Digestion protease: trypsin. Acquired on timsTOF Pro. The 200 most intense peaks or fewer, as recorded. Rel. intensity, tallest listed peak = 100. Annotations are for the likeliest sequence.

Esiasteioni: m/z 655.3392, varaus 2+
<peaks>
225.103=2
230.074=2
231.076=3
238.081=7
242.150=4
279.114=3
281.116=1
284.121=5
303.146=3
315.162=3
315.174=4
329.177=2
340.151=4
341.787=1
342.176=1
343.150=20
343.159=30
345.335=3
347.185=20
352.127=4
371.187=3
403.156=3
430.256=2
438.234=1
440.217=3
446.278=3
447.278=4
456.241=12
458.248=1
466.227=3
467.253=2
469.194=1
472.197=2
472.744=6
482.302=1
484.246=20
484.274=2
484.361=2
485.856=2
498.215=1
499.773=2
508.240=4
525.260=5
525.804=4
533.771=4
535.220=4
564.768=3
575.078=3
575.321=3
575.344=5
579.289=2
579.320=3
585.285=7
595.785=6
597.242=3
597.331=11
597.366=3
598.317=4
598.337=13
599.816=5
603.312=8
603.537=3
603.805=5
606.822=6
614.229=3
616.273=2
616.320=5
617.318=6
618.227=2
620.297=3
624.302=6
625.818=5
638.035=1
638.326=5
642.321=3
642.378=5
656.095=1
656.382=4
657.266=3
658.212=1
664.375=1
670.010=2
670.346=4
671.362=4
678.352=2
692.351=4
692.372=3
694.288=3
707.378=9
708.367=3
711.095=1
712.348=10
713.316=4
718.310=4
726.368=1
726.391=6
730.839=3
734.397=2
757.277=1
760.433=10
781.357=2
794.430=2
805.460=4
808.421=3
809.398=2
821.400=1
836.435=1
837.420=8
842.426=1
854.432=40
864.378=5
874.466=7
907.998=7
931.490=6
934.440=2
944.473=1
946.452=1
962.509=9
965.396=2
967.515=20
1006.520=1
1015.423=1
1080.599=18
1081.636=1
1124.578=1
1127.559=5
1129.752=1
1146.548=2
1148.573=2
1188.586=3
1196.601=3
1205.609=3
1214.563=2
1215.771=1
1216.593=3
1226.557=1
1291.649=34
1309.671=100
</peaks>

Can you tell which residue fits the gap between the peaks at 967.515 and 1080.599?
The two peaks differ by 113.084; this matches leucine or isoleucine (L/I), residue mass 113.084.

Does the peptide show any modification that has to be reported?
No, nothing to report.

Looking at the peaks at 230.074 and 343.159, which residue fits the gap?
The spacing of 113.085 matches leucine or isoleucine (L/I), whose residue mass is 113.084.

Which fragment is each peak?
484.246: y4; 597.331: y5 +L; 854.432: y7 +EQ; 967.515: y8 +L; 1080.599: y9 +L; 598.317: y10++ +D; 230.074: b2 +ND; 343.159: b3 +L; 456.241: b4 +L; 585.285: b5 +E; 329.177: y3-H2O; 579.320: y5-H2O; 707.378: y6-H2O; 708.367: y6-NH3; 438.234: b4-H2O; 808.421: b7-H2O; 809.398: b7-NH3; 946.452: b8-NH3; 315.162: a3; 1309.671: precursor; 371.187: int(LEQ); 484.274: int(LLEQ)

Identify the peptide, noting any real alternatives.
NDLLEQLHAEK
Chance of being right: 99%

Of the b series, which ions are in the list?
b2, b3, b4 and b5.

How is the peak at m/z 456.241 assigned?
m/z 456.241 is labelled b4, which refers to the first 4 residues (NDLL), charge 1+.

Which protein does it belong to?
Ribose-5-phosphate isomerase (RKI1, Q12189), residues 175 to 185.